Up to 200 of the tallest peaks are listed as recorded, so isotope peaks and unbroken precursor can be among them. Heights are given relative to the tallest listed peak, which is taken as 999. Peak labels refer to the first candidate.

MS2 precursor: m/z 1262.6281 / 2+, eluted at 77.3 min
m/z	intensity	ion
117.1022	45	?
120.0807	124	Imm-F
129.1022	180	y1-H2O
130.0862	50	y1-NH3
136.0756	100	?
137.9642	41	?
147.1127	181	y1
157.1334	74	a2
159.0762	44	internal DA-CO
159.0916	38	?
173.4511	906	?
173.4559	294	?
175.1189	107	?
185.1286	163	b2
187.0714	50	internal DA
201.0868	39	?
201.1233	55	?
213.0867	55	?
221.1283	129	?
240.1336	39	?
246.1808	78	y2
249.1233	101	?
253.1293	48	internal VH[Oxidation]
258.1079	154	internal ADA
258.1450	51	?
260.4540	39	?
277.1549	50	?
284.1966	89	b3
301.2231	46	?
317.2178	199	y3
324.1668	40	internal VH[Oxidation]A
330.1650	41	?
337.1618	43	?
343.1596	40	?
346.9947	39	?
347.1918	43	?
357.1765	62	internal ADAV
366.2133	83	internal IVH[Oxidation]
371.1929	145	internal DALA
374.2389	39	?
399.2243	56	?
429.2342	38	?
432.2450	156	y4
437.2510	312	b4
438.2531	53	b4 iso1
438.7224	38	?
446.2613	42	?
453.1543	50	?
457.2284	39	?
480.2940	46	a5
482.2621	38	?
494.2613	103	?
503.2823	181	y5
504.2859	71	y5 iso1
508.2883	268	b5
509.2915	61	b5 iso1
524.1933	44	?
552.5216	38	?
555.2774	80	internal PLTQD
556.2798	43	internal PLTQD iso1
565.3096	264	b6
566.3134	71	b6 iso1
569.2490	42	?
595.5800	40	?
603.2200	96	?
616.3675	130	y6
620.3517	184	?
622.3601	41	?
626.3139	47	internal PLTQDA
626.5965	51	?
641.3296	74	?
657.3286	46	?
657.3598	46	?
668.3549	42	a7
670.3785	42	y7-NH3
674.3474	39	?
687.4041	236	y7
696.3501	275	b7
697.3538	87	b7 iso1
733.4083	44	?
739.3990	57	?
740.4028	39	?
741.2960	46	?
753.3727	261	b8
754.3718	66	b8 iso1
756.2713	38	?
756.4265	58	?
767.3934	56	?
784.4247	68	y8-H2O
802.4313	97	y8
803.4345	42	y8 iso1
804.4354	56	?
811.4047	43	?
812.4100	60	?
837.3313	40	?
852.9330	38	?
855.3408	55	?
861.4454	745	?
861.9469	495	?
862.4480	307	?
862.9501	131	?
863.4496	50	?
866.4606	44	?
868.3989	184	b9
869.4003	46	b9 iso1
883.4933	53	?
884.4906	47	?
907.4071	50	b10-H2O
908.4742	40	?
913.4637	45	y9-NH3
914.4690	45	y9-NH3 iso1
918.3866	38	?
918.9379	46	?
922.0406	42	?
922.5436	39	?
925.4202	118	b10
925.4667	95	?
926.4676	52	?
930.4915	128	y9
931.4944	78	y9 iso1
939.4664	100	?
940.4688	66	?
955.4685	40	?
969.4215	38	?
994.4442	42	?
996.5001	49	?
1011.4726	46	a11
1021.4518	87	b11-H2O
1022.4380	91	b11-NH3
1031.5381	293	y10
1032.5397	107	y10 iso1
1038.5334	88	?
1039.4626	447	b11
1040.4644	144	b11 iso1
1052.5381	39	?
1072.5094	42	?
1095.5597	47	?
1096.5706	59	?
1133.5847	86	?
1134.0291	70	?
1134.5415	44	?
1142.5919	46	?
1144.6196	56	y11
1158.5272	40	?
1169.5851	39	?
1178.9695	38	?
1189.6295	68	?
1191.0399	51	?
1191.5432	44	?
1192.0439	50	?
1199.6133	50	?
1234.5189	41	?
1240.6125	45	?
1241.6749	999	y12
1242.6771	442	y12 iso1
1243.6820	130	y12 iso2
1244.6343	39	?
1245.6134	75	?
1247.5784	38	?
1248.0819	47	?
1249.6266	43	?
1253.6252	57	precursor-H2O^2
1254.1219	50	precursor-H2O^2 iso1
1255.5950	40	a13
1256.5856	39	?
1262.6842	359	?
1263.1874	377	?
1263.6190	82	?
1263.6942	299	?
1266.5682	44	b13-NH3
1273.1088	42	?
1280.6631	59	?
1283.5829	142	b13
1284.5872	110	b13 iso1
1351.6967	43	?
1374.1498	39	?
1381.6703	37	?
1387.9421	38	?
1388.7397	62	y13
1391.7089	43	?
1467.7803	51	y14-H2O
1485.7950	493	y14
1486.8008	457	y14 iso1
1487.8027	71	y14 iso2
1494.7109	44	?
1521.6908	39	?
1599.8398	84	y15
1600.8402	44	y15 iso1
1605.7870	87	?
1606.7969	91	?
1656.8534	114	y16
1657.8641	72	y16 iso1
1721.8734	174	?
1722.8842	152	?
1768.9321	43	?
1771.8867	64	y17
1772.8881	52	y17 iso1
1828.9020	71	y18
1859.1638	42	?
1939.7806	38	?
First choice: AIVH[Oxidation]AGMGN[Deamidated]GNPFPLTQDALADAVK (prob. 99%)
Modifications: oxidation on H4 and deamidation on N9
Precursor mass error: -0.4 ppm
Matched intensity: 51%
Protein match: L-asparagine amidohydrolase (ansA, A0AA86AQI4)
Position in protein: 260-284
Organism: Sulfurospirillum multivorans
Order taken from the database: A1-I2

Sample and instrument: Organisms in this study: Sulfurospirillum multivorans and Sulfurospirillum cavolei NBRC 109482. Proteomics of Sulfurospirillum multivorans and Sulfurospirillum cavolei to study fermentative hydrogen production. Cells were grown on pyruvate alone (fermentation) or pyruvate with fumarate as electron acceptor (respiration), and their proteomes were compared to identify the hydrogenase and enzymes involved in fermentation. Conditions of this sample: material: cells; extract: crude extract, short SDS gel cleanup. Cleavage enzyme: trypsin. Instrument = Orbitrap Fusion; fragmentation = HCD.